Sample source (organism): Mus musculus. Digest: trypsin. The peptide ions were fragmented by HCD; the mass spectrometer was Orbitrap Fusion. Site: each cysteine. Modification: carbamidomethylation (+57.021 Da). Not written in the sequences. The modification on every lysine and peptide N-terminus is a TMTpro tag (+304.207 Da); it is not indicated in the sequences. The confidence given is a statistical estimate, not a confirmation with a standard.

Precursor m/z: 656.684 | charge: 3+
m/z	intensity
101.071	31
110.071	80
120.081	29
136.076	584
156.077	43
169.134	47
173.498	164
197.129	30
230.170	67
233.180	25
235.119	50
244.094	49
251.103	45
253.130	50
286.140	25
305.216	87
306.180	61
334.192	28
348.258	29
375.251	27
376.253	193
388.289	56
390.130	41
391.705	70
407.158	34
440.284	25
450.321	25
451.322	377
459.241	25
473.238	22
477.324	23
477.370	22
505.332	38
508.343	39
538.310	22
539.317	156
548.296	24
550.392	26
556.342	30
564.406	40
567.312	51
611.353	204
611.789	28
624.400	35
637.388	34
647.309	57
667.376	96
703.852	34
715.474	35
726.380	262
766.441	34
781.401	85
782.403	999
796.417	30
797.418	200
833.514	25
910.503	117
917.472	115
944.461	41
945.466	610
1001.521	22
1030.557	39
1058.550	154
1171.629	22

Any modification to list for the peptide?
None to report.

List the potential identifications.
1. AYQDYILADCK [confident, 99%]

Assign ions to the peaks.
451.322,y1
611.353,y2
306.180,y2^2+
726.380,y3
797.418,y4
910.503,y5
376.253,b1
539.317,b2
667.376,b3
782.403,b4
945.466,b5
1058.550,b6
1171.629,b7
348.258,a1
917.472,a5
1030.557,a6
244.094,internal QD
407.158,internal YQD
101.071,Q immonium
136.076,Y immonium
305.216,tag ion

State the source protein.
SHC SH2 domain-binding protein 1 (Shcbp1, Q9Z179), residues 84 to 94.

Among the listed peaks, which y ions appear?
y1, y2, y3, y4 and y5.